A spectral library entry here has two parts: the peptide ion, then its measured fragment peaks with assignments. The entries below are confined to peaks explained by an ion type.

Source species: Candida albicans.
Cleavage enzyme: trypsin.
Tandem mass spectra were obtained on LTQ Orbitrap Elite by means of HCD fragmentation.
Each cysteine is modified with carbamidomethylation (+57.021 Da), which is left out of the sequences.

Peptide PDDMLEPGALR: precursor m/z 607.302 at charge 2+
[513.3182:100] y5
[328.1157:90] b3
[175.1201:56] y1
[755.4505:44] y7
[642.3672:37] y6
[1116.5461:28] y10
[104.0538:28] immonium M
[886.4969:27] y8
[185.0934:26] a2
[1001.5180:26] y9
[102.0559:22] immonium E
[213.0880:22] b2
[496.2876:21] y5-17
[399.2303:15] y4-17
[459.1551:14] b4
Est. probability: 0.99

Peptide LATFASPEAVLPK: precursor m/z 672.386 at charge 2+
[221.1298:100] internal-TF-28
[244.1670:93] y2
[185.1296:92] b2
[120.0817:75] immonium F
[157.1346:63] a2
[911.5234:62] y9
[753.4548:60] y7
[840.4883:57] y8
[249.1247:48] internal-TF
[357.2521:43] y3
[268.1672:42] b3-18
[298.1413:40] internal-PEA
[286.1779:36] b3
[397.2107:35] internal-PEAV
[147.1138:30] y1
[302.1516:29] internal-ATF-18
[129.1032:26] y1-18
[510.2981:26] internal-PEAVL
[320.1625:26] internal-ATF
[1058.5957:21] y10
[385.1748:18] internal-ASPE
[227.1040:15] internal-PE
[226.1563:15] y2-18
[211.1455:14] internal-LP
[173.0931:14] internal-AT
[219.1136:13] internal-FA
[377.2314:12] y7^2+
[1159.6365:12] y11
[527.3577:12] y5
[231.1145:11] internal-TF-18
[130.0871:11] y1-17
[391.2002:10] internal-ATFA
[185.0939:9] internal-SP
[415.2396:8] b4-18
[191.1190:8] internal-FA-28
[183.1503:8] internal-LP-28
[456.3208:7] y4
[573.3070:6] b6-18
[306.1465:6] internal-FAS
Est. probability: 0.99